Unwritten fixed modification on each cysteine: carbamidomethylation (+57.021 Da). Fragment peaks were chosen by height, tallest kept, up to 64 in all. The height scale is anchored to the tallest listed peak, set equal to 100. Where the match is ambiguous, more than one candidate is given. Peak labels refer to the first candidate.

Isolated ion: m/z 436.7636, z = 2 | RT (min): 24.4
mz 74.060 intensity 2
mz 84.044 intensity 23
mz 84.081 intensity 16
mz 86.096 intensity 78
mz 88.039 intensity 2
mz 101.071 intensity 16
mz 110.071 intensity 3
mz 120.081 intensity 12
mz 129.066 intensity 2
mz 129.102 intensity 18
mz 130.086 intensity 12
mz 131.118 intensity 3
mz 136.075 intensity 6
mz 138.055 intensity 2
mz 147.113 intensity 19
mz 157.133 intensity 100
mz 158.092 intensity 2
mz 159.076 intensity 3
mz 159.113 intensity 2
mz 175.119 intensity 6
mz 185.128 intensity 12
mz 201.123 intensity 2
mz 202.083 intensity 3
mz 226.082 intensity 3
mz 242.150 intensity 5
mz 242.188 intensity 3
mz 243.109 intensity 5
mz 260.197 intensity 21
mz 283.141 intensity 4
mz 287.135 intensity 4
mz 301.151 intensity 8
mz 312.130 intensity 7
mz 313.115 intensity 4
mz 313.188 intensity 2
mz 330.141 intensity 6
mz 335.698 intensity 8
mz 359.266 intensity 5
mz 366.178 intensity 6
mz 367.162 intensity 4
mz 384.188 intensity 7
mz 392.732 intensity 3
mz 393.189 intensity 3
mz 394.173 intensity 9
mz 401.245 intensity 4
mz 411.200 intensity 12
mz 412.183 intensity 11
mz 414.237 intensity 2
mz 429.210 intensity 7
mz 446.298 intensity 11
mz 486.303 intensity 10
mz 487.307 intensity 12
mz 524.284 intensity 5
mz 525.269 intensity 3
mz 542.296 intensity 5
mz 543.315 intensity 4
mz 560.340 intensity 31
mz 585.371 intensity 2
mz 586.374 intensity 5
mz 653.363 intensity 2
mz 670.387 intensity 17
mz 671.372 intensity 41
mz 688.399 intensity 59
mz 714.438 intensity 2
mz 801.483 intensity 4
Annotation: 84.044 [immonium Q-NH3], 84.081 [immonium K-NH3], 86.096 [immonium L/I], 101.071 [immonium Q], 129.102 [y1-H2O+], 130.086 [y1-NH3+], 147.113 [y1+], 157.133 [a2+], 185.128 [b2+], 202.083 [int NS], 242.150 [int LQ], 242.188 [y2-H2O+], 243.109 [int QN], 260.197 [y2+], 283.141 [int NSV-H2O], 301.151 [int NSV], 312.130 [int QNS-H2O], 313.188 [b3+], 330.141 [int QNS], 335.698 [y6-H2O++], 359.266 [y3+], 392.732 [y7-NH3++], 401.245 [y7++], 414.237 [int NSVL], 429.210 [int QNSV], 446.298 [y4+], 543.315 [y5-NH3+], 560.340 [y5+], 670.387 [y6-H2O+], 671.372 [y6-NH3+], 688.399 [y6+], 801.483 [y7+]
Possible identities: {"ALQNSVLK": "99%"}
Formula: C38H69N11O12
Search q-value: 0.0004
Taxon: Pisum sativum
Precursor neutral mass: 871.513 Da

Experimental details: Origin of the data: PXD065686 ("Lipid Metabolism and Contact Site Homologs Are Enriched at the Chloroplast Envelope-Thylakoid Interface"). Sample: Lathyrus oleraceus. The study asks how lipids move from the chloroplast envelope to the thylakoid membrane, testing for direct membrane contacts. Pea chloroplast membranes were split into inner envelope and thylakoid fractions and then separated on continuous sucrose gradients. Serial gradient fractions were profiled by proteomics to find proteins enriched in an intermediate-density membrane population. Conditions of this sample: material: chloroplast membrane fraction; extract: sucrose gradient membrane fraction, in-gel tryptic digest. Protease for the digest: trypsin. Instrument: Orbitrap Eclipse.